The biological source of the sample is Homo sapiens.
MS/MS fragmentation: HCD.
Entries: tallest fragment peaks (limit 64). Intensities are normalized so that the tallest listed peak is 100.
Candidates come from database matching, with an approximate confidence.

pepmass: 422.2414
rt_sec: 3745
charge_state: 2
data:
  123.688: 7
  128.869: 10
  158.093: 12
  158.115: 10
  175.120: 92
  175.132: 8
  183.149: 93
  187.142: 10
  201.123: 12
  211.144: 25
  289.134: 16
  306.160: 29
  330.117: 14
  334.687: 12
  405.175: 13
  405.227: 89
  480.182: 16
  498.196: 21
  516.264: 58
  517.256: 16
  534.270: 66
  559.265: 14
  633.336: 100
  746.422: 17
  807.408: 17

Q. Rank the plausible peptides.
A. PLVEVMR
Est. probability: 0.99
Also possible: none close

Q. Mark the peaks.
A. y_1 = 175.120; y_2 = 306.160; y_3 = 405.227; y_4 = 534.270; y_5 = 633.336; y_6 = 746.422; b_2 = 211.144; y_1-NH3 = 158.093; y_2-NH3 = 289.134; y_4-H2O = 516.264; a_2 = 183.149

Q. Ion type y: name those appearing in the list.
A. y1, y2, y3, y4, y5 and y6.

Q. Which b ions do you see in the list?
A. b2.

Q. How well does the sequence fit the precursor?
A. Theoretical m/z 422.2415; mass error -0.2 ppm.

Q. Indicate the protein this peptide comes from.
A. Basal cell adhesion molecule (BCAM, P50895), residues 39 to 45.